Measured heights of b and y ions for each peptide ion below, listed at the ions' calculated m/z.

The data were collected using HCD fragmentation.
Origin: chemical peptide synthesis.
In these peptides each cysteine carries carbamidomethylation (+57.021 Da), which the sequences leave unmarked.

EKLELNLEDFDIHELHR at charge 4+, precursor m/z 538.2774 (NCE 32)
175.119 200 y1
258.145 40 b2
312.178 100 y2
346.185 230 y5^2
364.203 20 b6^2
371.229 70 b3
402.727 280 y6^2
420.745 20 b7^2
425.262 180 y3
460.241 160 y7^2
475.237 10 y11^3
485.266 20 b8^2
500.271 90 b4
533.775 390 y8^2
554.305 320 y4
591.289 999 y9^2
613.356 70 b5
655.810 669 y10^2
674.353 60 y16^3
691.363 490 y5
712.352 230 y11^2
727.398 160 b6
769.373 40 y12^2
804.448 100 y6
840.483 40 b7
919.474 100 y7
1066.543 10 y8
1181.570 20 y9

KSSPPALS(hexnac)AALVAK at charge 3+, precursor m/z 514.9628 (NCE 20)
147.113 60 y1
216.134 100 b2
218.150 180 y2
249.140 180 b5^2
284.658 220 b6^2
286.692 90 y6^2
303.166 210 b3
317.218 90 y3
341.200 350 b7^2
400.219 110 b4
430.302 90 y4
501.340 500 y5
568.309 999 b6
572.377 440 y6
681.393 440 b7

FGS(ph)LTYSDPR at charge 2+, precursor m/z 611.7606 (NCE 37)
175.119 110 y1
205.097 30 b2
272.172 999 y2
372.096 20 b3
387.199 10 y3
474.231 10 y4
637.294 30 y5
738.342 60 y6

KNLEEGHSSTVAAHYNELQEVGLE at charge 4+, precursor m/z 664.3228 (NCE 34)
148.060 999 y1
261.145 240 y2
318.166 70 y3
356.229 20 b3
404.701 70 b7^2
417.234 30 y4
448.217 90 b8^2
485.272 10 b4
487.908 20 b14^3
491.733 30 b9^2
542.257 60 b10^2
580.276 70 b16^3
591.791 40 b11^2
623.290 699 b17^3
627.310 40 b12^2
660.985 260 b18^3
661.985 60 y18^3
662.828 40 b13^2
671.336 30 b6
703.671 250 b19^3
731.358 90 b14^2
746.686 110 b20^3
808.395 40 b7
812.889 80 b15^2
869.911 70 b16^2
934.432 320 b17^2
982.459 80 b9
990.974 380 b18^2
992.474 80 y18^2
1055.003 230 b19^2
1119.525 160 b20^2

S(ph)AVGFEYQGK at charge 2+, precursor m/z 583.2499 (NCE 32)
147.113 90 y1
204.134 170 y2
239.043 60 b2
332.193 110 y3
338.111 220 b3
495.256 170 y4
624.299 150 y5
771.367 180 y6
828.389 999 y7
927.457 100 y8

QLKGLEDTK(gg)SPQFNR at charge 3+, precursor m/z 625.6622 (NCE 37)
175.119 190 y1
242.150 40 b2
289.162 50 y2
331.174 180 y5^2
436.230 180 y3
564.289 190 y4
661.342 999 y5
669.393 20 b6
748.374 739 y6
784.420 30 b7
817.418 40 y13^2
885.468 110 b8
990.512 70 y7
1091.559 30 y8
1206.586 20 y9

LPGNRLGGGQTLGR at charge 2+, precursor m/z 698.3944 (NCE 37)
175.119 766 y1
211.144 166 b2
232.140 266 y2
345.224 100 y3
446.272 117 y4
507.794 67 y10^2
526.286 83 b11^2
538.310 250 b5
593.326 117 y12^2
641.852 366 y13^2
688.374 200 y7
745.395 999 y8
858.479 982 y9
950.517 233 b10
1051.564 266 b11
1221.670 283 b13

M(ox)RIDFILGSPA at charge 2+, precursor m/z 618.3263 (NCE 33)
187.108 999 y2
274.140 50 y3
396.707 10 b6^2
453.249 10 b7^2
532.255 40 b4
679.323 80 b5
792.407 160 b6
905.491 70 b7
962.513 50 b8
1049.545 160 b9

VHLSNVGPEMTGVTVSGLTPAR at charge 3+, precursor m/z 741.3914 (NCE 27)
175.119 30 y1
237.135 80 b2
343.209 210 y3
350.219 60 b3
400.735 20 y8^2
437.251 20 b4
444.257 230 y4
451.259 20 y9^2
467.243 70 b9^2
532.763 30 b10^2
551.294 60 b5
557.341 110 y5
583.287 70 b11^2
611.798 140 b12^2
614.362 579 y6
650.362 180 b6
661.332 70 b13^2
701.394 999 y7
707.383 130 b7
711.856 150 b14^2
758.395 30 y15^2
761.390 40 b15^2
786.906 20 y16^2
800.462 320 y8
804.906 50 b16^2
833.417 20 b17^2
901.510 490 y9
933.479 140 b9
940.483 10 b19^2
1000.579 60 y10
1057.600 150 y11
1064.519 90 b10
1158.648 70 y12
1165.567 50 b11
1222.589 130 b12
1289.688 10 y13
1321.657 100 b13
1422.705 20 b14

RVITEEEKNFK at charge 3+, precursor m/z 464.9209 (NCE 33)
147.113 330 y1
235.658 20 b4^2
256.177 490 b2
268.663 50 y4^2
294.181 210 y2
333.184 80 y5^2
369.261 999 b3
397.706 40 y6^2
408.224 480 y3
462.227 20 y7^2
470.309 709 b4
493.269 30 b8^2
512.751 40 y8^2
536.319 370 y4
550.291 230 b9^2
569.293 10 y9^2
599.351 969 b5
623.825 100 b10^2
665.362 420 y5
728.394 519 b6
794.404 340 y6
857.436 310 b7
923.447 120 y7
985.531 110 b8
1024.495 60 y8
1137.579 10 y9

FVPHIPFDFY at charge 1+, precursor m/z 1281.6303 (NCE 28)
247.144 20 b2
481.256 460 b4
594.340 999 b5
688.298 509 y5
801.382 170 y6
838.461 20 b7
938.441 30 y7
953.488 70 b8
1035.493 649 y8
1100.556 60 b9

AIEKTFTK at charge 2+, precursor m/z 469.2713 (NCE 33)
147.113 290 y1
185.128 310 b2
248.160 260 y2
314.171 30 b3
395.229 110 y3
433.753 160 y7^2
442.266 20 b4
496.277 300 y4
543.314 50 b5
624.372 320 y5
690.382 30 b6
753.414 999 y6
791.430 20 b7
866.498 60 y7

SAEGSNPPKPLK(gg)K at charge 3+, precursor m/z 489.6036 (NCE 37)
147.113 120 y1
159.076 639 b2
288.119 20 b3
364.245 20 y5^2
389.251 290 y2
412.771 100 y6^2
461.298 999 y7^2
502.335 50 y3
518.319 70 y8^2
561.835 70 y9^2
590.346 270 y10^2
599.388 869 y4
654.867 140 y11^2
727.482 120 y5
824.535 509 y6
921.588 689 y7
1035.631 20 y8